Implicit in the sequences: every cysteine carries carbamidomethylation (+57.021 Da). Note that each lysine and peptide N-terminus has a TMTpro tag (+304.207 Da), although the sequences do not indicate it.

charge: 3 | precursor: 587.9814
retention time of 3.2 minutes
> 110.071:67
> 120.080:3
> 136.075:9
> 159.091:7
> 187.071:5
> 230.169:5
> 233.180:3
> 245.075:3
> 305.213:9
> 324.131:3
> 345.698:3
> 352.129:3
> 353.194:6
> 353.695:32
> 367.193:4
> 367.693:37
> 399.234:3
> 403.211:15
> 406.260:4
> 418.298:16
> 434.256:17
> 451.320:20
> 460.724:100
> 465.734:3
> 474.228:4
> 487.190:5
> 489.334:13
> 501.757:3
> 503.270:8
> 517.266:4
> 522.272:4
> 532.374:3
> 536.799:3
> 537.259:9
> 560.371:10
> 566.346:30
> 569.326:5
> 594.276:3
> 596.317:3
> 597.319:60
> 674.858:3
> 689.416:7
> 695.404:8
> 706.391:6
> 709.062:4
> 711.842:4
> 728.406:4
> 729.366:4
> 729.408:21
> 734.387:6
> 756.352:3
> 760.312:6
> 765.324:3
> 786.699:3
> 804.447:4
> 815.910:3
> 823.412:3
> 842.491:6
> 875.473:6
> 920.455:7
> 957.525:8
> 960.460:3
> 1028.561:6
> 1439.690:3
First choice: EYHADIYDK (high, 99%)
Molecular formula: C68[13C]14H122N14[15N]4O24
Calculated mass: 1760.9230 Da
Mass error: -0.4 ppm
Share of listed intensity explained: 66%
Bonds covered: 8 of 8
From protein: 14 kDa phosphohistidine phosphatase (PHPT1, Q9NRX4)
Location: 51-59
Observed mass: 1760.922 Da
Specificity: one end was not made by the enzyme
Ions assigned:
b5^2: 460.724
immonium H: 110.071
b2: 597.319
b3^2: 367.693
y2: 566.346
y3: 729.408
y1: 451.320
b1: 434.256
b4^2: 403.211
immonium Y: 136.075
tag ion: 305.213
y5: 957.525
y4: 842.491
b3: 734.387
y6: 1028.561
a3: 706.391
a2: 569.326
int(YHAD): 487.190
int(AD): 187.071
b6^2: 517.266
a1: 406.260
int(HAD): 324.131

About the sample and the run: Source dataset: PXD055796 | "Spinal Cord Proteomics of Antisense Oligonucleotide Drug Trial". Derived from Homo sapiens. Sample details: run type: fraction series; material: spinal cord tissue; extract: high-pH reversed-phase peptide fraction; fraction: 58. Proteins were digested with trypsin. Measured on Orbitrap Astral (HCD).